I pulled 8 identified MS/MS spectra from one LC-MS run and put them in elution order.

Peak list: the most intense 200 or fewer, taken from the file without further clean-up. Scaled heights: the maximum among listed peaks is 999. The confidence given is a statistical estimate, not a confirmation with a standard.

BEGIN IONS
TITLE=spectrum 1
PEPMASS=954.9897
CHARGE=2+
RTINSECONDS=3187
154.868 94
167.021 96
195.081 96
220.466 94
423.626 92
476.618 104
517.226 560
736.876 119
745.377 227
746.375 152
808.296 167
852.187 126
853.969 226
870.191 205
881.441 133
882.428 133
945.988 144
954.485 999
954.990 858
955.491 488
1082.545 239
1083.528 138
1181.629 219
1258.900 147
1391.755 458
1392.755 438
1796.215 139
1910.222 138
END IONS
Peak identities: 745.377 is y7; 882.428 is y8 +H; 1082.545 is y10 +IS; 1181.629 is y11 +V; 1391.755 is y13 +PI; 517.226 is b5; 881.441 is b17 2+; 945.988 is precursor-NH3 2+; 954.485 is precursor 2+; 746.375 is y7 isotope; 954.990 is precursor 2+ isotope; 955.491 is precursor 2+ 2nd isotope; 1392.755 is y13 isotope
Candidate: SDKGEPIVISHPDSEVAK picked at isotope +1
Certainty: highly likely, 90%
Explained intensity: 72% | Protein match: Iron-sulfur cluster carrier protein (mrp, O66946) | Order taken from the database: S1-E5, P6-I7, I9-S10, P12-A17

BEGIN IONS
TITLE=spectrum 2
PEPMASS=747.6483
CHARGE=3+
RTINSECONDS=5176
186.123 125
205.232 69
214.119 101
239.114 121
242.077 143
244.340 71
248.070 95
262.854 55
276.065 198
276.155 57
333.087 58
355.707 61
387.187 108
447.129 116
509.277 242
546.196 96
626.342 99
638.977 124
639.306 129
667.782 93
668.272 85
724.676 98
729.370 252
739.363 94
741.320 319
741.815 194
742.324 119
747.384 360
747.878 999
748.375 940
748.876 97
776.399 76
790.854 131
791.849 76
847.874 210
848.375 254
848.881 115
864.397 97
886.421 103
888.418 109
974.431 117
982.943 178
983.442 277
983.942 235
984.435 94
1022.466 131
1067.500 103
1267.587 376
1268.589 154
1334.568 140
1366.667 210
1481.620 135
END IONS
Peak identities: 626.342 is y5; 888.418 is y7 +FD; 1334.568 is y11; 667.782 is y11 2+; 1481.620 is y12 +F; 741.320 is y12 2+; 790.854 is y13 2+ +V; 847.874 is y14 2+ +N; 982.943 is y17 2+ +GNV; 276.065 is b2 +DC[Carbamidomethyl]; 333.087 is b3 +G; 447.129 is b4 +N; 546.196 is b5 +V; 974.431 is y17-NH3 2+; 248.070 is a2; 741.815 is y12 2+ isotope; 848.375 is y14 2+ isotope; 848.881 is y14 2+ 2nd isotope; 983.442 is y17 2+ isotope; 983.942 is y17 2+ 2nd isotope; 984.435 is y17 2+ 3rd isotope
Candidate: DC[Carbamidomethyl]GNVNVFTDDDFDRAHDK picked at isotope +1
Certainty: almost certain, 99%
Explained intensity: 36% | Protein match: Valine--tRNA ligase (valS, O67411) | Order taken from the database: D1-C2, T9-D12, F13-D14, R15-K19

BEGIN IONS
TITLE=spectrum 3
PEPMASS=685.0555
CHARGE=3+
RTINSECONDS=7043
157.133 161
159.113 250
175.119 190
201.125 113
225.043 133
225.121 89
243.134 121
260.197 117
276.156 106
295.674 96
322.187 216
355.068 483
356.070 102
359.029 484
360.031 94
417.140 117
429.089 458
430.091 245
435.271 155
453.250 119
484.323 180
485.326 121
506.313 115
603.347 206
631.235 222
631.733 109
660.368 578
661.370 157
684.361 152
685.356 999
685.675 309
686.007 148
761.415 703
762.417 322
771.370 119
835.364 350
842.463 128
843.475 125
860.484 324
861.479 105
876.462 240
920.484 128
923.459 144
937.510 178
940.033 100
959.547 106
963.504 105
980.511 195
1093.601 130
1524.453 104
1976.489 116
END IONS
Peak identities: 260.197 is y2 +LK; 603.347 is y6; 660.368 is y7 +G; 761.415 is y8 +T; 860.484 is y9 +V; 959.547 is y10 +V; 980.511 is b10; 1093.601 is b11 +I; 661.370 is y7 isotope; 762.417 is y8 isotope
Candidate: GVPLNQINSGIVVTGGTANLK picked at isotope +1
Certainty: highly likely, 90%
Explained intensity: 26% | Protein match: Cell division protein FtsA (ftsA, O66808) | Order taken from the database: G1-G10, G16-N19, L20-K21

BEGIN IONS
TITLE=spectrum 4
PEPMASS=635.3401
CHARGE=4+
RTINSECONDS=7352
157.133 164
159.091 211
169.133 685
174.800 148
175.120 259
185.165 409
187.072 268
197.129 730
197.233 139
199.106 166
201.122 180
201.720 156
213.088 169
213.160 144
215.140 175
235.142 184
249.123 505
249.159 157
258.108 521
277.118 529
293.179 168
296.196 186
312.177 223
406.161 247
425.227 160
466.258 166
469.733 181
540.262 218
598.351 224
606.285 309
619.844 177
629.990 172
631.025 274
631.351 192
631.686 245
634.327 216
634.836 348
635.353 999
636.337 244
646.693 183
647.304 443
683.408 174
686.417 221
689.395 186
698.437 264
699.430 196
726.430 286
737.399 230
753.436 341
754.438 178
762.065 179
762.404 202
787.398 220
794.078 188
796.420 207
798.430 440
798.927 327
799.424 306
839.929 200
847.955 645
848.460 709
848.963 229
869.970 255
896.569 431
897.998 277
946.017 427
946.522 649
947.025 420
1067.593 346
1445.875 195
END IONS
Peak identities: 175.120 is y1 +R; 312.177 is y2 +H; 753.436 is y7; 1067.593 is y10 +SQV; 598.351 is y11 2+ +K; 798.430 is y15 2+; 847.955 is y16 2+ +V; 946.017 is y18 2+ +PV; 631.025 is y18 3+; 277.118 is b2 +FE; 406.161 is b3 +E; 647.304 is b6 +AGI; 249.123 is a2; 258.108 is internal EAG; 296.196 is internal PVV; 754.438 is y7 isotope; 798.927 is y15 2+ isotope; 799.424 is y15 2+ 2nd isotope; 848.460 is y16 2+ isotope; 848.963 is y16 2+ 2nd isotope; 946.522 is y18 2+ isotope; 947.025 is y18 2+ 2nd isotope
Candidate: FEEAGIPVVGDDIKSQVGATIVHR picked at isotope +1
Certainty: highly likely, 90%
Explained intensity: 41% | Protein match: Myo-inositol-1-phosphate synthase GAPDH-like domain-containing protein (aq_1763, O67641) | Order taken from the database: F1-E2, A4-I6, P7-V8, G10-I13, S15-V17, G18-V22

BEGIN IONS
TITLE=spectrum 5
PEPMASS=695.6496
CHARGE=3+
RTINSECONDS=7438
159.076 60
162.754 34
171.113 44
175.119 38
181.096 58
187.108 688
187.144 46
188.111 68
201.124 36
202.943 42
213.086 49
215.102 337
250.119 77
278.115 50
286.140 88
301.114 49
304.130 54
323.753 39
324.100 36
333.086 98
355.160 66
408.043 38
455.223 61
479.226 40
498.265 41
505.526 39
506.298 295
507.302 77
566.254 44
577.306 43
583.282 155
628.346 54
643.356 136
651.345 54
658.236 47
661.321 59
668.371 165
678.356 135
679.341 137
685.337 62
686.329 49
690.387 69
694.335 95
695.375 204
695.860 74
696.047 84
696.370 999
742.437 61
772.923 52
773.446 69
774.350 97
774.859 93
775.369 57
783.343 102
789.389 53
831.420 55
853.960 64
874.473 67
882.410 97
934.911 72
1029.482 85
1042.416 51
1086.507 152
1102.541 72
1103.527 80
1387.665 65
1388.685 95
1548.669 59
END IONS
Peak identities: 506.298 is y4; 643.356 is y5 +H; 1102.541 is y9; 1387.665 is y12 +GDL; 774.350 is y13 2+ +C[Carbamidomethyl]; 934.911 is y16 2+ +ASY; 215.102 is b2 +DV; 286.140 is b3 +A; 685.337 is y12-H2O 2+; 355.160 is b4-H2O; 187.108 is a2; 333.086 is internal C[Carbamidomethyl]GD; 188.111 is a2 isotope; 507.302 is y4 isotope
Candidate: DVASYC[Carbamidomethyl]GDLDNMVHPYVK picked at isotope +2
Certainty: highly likely, 90%
Explained intensity: 32% | Protein match: Phosphopantetheine adenylyltransferase (coaD, O66614) | Order taken from the database: D1-V2, S4-Y5, G7-L9, D10-V13, P15-K18

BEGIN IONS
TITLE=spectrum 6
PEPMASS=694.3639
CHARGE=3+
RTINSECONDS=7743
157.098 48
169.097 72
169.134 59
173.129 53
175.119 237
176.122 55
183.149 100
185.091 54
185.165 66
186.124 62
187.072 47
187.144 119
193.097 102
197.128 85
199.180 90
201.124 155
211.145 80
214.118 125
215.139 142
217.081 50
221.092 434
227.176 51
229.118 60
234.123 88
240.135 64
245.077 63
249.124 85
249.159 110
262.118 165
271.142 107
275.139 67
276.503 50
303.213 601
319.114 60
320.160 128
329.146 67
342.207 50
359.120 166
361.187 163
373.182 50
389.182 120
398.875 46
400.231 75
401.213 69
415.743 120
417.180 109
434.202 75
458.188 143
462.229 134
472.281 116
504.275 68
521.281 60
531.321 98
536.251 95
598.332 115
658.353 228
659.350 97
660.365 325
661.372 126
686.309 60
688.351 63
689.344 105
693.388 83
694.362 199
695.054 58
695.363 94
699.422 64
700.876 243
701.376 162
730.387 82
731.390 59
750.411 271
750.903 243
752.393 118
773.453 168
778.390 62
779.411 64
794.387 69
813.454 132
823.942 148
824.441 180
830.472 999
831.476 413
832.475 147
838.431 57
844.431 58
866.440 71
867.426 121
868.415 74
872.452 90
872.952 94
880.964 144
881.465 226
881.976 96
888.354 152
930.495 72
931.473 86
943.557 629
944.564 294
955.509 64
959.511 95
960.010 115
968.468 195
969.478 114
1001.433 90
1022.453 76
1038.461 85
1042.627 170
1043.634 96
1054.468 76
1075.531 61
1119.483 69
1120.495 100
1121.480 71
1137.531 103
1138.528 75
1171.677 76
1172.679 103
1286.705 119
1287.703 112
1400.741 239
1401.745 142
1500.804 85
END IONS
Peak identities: 175.119 is y1 +R; 303.213 is y2 +K; 531.321 is y4 +LD; 660.365 is y5 +E; 773.453 is y6 +I; 830.472 is y7 +G; 415.743 is y7 2+; 943.557 is y8 +I; 472.281 is y8 2+; 1042.627 is y9 +V; 1171.677 is y10 +E; 1286.705 is y11 +D; 1400.741 is y12 +N; 700.876 is y12 2+; 750.411 is y13 2+ +V; 823.942 is y14 2+ +F; 880.964 is y15 2+ +N; 930.495 is y16 2+ +V; 221.092 is b2 +YG; 320.160 is b3 +V; 434.202 is b4 +N; 794.387 is b7 +FVN; 1038.461 is b9 +DE; 1137.531 is b10 +V; 400.231 is y3-H2O; 401.213 is y3-NH3; 813.454 is y7-NH3; 872.452 is y15-NH3 2+; 417.180 is b4-NH3; 1120.495 is b10-NH3; 193.097 is a2; 688.351 is precursor-NH3 3+; 157.098 is internal GV; 186.124 is internal VN-CO; 201.124 is internal EV-CO; 214.118 is internal VN; 217.081 is internal DE-CO; 229.118 is internal EV; 234.123 is internal NF-CO; 245.077 is internal DE; 262.118 is internal NF; 271.142 is internal GVN; 329.146 is internal VND; 359.120 is internal NDE; 361.187 is internal VNF; 458.188 is internal VNDE; 176.122 is y1 isotope; 661.372 is y5 isotope; 701.376 is y12 2+ isotope; 824.441 is y14 2+ isotope; 831.476 is y7 isotope; 832.475 is y7 2nd isotope; 872.952 is y15-NH3 2+ isotope; 881.465 is y15 2+ isotope; 944.564 is y8 isotope; 1043.634 is y9 isotope; 1138.528 is b10 isotope; 1172.679 is y10 isotope; 1287.703 is y11 isotope; 1401.745 is y12 isotope
Candidate: YGVNFVNDEVIGIELDKR picked at isotope +1
Certainty: almost certain, 99%
Explained intensity: 64% | Protein match: Sulfide dehydrogenase, flavoprotein subunit (fccB', O66600) | Order taken from the database: Y1-G2, L15-D16

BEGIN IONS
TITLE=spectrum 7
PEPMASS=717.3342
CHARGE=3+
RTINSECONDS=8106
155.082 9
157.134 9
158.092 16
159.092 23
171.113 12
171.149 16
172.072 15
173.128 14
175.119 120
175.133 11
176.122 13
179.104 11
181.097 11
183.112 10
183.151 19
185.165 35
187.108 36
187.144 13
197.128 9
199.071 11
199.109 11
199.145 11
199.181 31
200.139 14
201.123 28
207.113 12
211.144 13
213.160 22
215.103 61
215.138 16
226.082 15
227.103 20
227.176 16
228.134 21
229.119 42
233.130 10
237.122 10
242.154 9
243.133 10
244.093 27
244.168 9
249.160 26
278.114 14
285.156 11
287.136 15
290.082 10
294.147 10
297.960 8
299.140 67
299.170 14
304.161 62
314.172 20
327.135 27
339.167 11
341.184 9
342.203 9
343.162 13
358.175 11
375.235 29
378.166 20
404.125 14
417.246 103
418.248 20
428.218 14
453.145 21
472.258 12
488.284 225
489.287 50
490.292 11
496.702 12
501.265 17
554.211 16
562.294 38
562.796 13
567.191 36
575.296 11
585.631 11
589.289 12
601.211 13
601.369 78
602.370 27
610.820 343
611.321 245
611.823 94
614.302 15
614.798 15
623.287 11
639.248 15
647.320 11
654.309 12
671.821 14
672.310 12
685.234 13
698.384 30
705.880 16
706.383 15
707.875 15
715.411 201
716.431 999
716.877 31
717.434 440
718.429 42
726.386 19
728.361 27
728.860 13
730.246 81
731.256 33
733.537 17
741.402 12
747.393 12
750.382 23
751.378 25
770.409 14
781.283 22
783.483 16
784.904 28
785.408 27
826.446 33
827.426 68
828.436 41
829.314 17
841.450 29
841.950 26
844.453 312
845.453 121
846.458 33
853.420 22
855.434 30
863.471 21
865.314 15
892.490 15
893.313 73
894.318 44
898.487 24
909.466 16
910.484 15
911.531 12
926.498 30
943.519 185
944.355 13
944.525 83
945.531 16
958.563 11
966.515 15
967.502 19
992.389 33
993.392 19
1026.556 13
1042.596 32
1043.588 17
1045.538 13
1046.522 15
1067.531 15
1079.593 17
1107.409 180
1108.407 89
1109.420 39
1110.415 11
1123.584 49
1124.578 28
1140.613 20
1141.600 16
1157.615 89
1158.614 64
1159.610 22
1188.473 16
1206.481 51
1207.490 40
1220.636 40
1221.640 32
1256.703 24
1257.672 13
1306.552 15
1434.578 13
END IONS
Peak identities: 175.119 is y1 +R; 304.161 is y2 +E; 417.246 is y3 +I; 488.284 is y4 +A; 601.369 is y5 +L; 715.411 is y6 +N; 844.453 is y7 +E; 943.519 is y8 +V; 472.258 is y8 2+; 1042.596 is y9 +V; 1157.615 is y10 +D; 1256.703 is y11 +V; 589.289 is y15 3+; 327.135 is b2 +YY; 601.211 is b5 +GGC[Carbamidomethyl]; 730.246 is b6 +E; 893.313 is b7 +Y; 992.389 is b8 +V; 1107.409 is b9 +D; 1206.481 is b10 +V; 1434.578 is b12 +VE; 158.092 is y1-NH3; 287.136 is y2-NH3; 698.384 is y6-NH3; 826.446 is y7-H2O; 827.426 is y7-NH3; 926.498 is y8-NH3; 1188.473 is b10-H2O; 299.140 is a2; 865.314 is a7; 171.149 is internal VV-CO; 187.108 is internal VD-CO; 199.145 is internal VV; 200.139 is internal NL-CO; 201.123 is internal VE-CO; 215.103 is internal VD; 215.138 is internal IE-CO; 226.082 is internal EN-H2O; 228.134 is internal NL; 229.119 is internal VE; 243.133 is internal IE; 244.093 is internal EN; 278.114 is internal YGG; 290.082 is internal C[Carbamidomethyl]E; 299.170 is internal NLA; 314.172 is internal VDV; 343.162 is internal VEN; 378.166 is internal YVD; 404.125 is internal GGC[Carbamidomethyl]E; 428.218 is internal ENLA; 453.145 is internal C[Carbamidomethyl]EY; 176.122 is y1 isotope; 418.248 is y3 isotope; 489.287 is y4 isotope; 490.292 is y4 2nd isotope; 602.370 is y5 isotope; 731.256 is b6 isotope; 828.436 is y7-NH3 isotope; 845.453 is y7 isotope; 846.458 is y7 2nd isotope; 894.318 is b7 isotope; 944.525 is y8 isotope; 945.531 is y8 2nd isotope; 993.392 is b8 isotope; 1108.407 is b9 isotope; 1158.614 is y10 isotope; 1159.610 is y10 2nd isotope; 1207.490 is b10 isotope
Candidate: YYGGC[Carbamidomethyl]EYVDVVENLAIER picked at isotope +1
Certainty: almost certain, 99%
Explained intensity: 46% | Protein match: Serine hydroxymethyltransferase (glyA, O66776) | Order taken from the database: G4-C5

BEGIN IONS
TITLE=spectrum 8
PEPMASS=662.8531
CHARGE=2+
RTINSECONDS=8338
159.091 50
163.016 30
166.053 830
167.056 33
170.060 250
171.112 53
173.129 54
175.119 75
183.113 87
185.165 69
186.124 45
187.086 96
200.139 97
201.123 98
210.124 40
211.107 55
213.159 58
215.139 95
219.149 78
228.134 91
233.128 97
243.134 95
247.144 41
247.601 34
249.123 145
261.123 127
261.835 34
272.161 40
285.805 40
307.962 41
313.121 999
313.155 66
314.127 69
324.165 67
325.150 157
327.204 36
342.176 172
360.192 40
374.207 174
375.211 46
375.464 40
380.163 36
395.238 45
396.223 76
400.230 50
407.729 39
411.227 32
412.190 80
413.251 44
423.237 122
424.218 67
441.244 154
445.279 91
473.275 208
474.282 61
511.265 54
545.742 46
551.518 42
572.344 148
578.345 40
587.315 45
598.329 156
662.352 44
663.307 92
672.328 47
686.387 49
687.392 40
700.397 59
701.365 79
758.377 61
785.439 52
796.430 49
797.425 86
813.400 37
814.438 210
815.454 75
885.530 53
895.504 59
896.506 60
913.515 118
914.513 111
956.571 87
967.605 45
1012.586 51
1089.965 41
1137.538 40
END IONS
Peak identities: 166.053 is y1 +M[Oxidation]; 313.121 is y2 +F; 412.190 is y3 +V; 511.265 is y4 +V; 228.134 is b2 +QV; 342.176 is b3 +N; 441.244 is b4 +V; 701.365 is b6 +PY; 814.438 is b7 +I; 913.515 is b8 +V; 1012.586 is b9 +V; 249.123 is y2-CH4SO; 210.124 is b2-H2O; 211.107 is b2-NH3; 324.165 is b3-H2O; 325.150 is b3-NH3; 423.237 is b4-H2O; 424.218 is b4-NH3; 796.430 is b7-H2O; 797.425 is b7-NH3; 895.504 is b8-H2O; 200.139 is a2; 413.251 is a4; 185.165 is internal IV-CO; 213.159 is internal IV; 219.149 is internal VF-CO; 233.128 is internal PY-CO; 247.144 is internal VF; 261.123 is internal PY; 360.192 is internal VPY; 374.207 is internal PYI; 473.275 is internal VPYI; 572.344 is internal PYIVV; 167.056 is y1 isotope; 314.127 is y2 isotope; 375.211 is internal PYI isotope; 474.282 is internal VPYI isotope; 896.506 is b8-H2O isotope; 914.513 is b8 isotope
Candidate: QVNVPYIVVFM[Oxidation]
Certainty: almost certain, 99%
Explained intensity: 65% | Protein match: Elongation factor Tu (tufA, O66429) | Order taken from the database: Q1-V2, P5-Y6

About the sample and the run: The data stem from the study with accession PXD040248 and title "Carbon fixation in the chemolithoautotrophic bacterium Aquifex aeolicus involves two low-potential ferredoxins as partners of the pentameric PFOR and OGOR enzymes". Sample from Aquifex aeolicus. Sample conditions: strain: VF5; material: cells; medium: SME mineral medium with H2/CO2 and thiosulfate; time: late exponential phase; extract: soluble fraction. Protease used: trypsin. Instrument: Q Exactive (fragmentation by HCD).